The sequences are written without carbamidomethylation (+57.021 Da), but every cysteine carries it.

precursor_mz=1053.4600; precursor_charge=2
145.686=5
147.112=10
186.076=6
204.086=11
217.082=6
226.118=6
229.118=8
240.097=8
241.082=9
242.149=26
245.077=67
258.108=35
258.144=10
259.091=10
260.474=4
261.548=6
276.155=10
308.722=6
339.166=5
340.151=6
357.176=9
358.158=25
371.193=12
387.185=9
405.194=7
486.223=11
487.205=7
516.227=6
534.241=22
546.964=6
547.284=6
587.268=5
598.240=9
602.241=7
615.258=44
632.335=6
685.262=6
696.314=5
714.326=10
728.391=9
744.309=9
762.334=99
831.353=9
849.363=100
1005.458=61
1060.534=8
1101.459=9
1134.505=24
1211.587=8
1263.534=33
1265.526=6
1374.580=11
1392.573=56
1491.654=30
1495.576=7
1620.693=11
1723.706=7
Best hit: DEIQEVEEEGVSPMEEEK (99%)
Calculated monoisotopic mass: 2104.8994 Da
Explained intensity: 88%
From protein: Uncharacterized protein C11orf96 (C11orf96, Q7Z7L8)
Taxon: Homo sapiens
Explained peaks: [(147.112, "y1"), (276.155, "y2"), (405.194, "y3"), (534.241, "y4"), (762.334, "y6"), (849.363, "y7"), (1005.458, "y9"), (1134.505, "y10"), (1263.534, "y11"), (1392.573, "y12"), (1491.654, "y13"), (1620.693, "y14"), (245.077, "b2"), (358.158, "b3"), (486.223, "b4"), (615.258, "b5"), (714.326, "b6"), (1101.459, "b9"), (258.144, "y2-18"), (387.185, "y3-18"), (516.227, "y4-18"), (744.309, "y6-18"), (831.353, "y7-18"), (1374.580, "y12-18"), (340.151, "b3-18"), (598.240, "b5-17"), (696.314, "b6-18"), (217.082, "a2"), (587.268, "a5"), (229.118, "int. EV"), (240.097, "int. QE-18"), (241.082, "int. EE-18"), (242.149, "int. IQ"), (258.108, "int. QE"), (259.091, "int. EE"), (339.166, "int. QEV-18"), (357.176, "int. QEV"), (371.193, "int. EIQ"), (487.205, "int. EVEE")]

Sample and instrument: Sample: Homo sapiens. Experimental condition: material: saphenous vein tissue; clinical group: varicose vein; extract: 4 M guanidine hydrochloride extract. Dissociation method: HCD.